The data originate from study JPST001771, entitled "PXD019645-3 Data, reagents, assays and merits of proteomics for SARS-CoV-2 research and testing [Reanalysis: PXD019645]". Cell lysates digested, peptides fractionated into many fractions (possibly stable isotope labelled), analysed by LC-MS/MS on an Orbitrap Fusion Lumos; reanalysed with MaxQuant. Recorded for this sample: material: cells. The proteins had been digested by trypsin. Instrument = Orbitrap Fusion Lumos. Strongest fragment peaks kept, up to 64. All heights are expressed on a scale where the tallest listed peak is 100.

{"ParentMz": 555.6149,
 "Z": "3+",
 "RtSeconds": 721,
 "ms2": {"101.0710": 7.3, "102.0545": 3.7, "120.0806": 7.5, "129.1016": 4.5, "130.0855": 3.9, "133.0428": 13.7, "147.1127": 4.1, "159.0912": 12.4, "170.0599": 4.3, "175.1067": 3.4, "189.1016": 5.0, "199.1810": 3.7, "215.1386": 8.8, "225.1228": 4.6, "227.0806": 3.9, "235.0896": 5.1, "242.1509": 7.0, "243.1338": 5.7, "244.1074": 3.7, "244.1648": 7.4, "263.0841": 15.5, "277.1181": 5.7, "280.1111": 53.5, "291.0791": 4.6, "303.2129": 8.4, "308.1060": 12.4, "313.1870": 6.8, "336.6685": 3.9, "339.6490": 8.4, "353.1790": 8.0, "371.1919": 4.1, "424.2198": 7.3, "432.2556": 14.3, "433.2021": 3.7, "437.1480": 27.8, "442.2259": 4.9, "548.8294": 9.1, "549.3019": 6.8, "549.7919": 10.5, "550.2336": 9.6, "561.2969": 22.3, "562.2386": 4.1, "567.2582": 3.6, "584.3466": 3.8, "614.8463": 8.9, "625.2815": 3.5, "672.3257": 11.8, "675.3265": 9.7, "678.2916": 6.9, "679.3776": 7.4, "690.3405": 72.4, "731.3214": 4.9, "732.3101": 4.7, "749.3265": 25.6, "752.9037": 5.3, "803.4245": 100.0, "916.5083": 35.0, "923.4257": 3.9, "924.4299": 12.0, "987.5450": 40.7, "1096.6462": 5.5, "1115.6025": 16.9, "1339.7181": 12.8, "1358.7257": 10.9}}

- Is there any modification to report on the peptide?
  Yep: carbamidomethylation on C1.

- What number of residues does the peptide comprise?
  Its length is 13 residues.

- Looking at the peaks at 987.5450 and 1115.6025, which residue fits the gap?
  gap=128.0575; residue=glutamine (Q); residue mass=128.0586

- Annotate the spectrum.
  y1 +K (147.1127), y2 +R (303.2129), y3 +E (432.2556), y4 +E (561.2969), y5 +E (690.3405), y6 +L (803.4245), y7 +L (916.5083), y8 +A (987.5450), y9 +Q (1115.6025), y10^2 +L (614.8463), y12^2 +FE (752.9037), b2 +C(+57.02)F (308.1060), b3 +E (437.1480), b4 +L (550.2336), b5 +Q (678.2916), b6 +A (749.3265), y1-H2O (129.1016), y1-NH3 (130.0855), y5-H2O (672.3257), y5-H2O^2 (336.6685), y9-H2O^2 (549.3019), y9-NH3^2 (549.7919), y11-H2O (1339.7181), b6-H2O (731.3214), a1 (133.0428), a2 (280.1111), internal EL-CO (215.1386), internal EL-H2O (225.1228), internal LQ (242.1509), internal EL (243.1338), internal FE (277.1181), internal LQA (313.1870), internal ELQ-H2O (353.1790), internal ELQ (371.1919), internal ELQA (442.2259), imm(Q) (101.0710), imm(E) (102.0545), imm(F) (120.0806)

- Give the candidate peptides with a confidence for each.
  1) C(+57.02)FELQALLEEERK [99%]

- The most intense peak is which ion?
  m/z 803.4245: y6, the last 6 residues (LEEERK), charge 1+.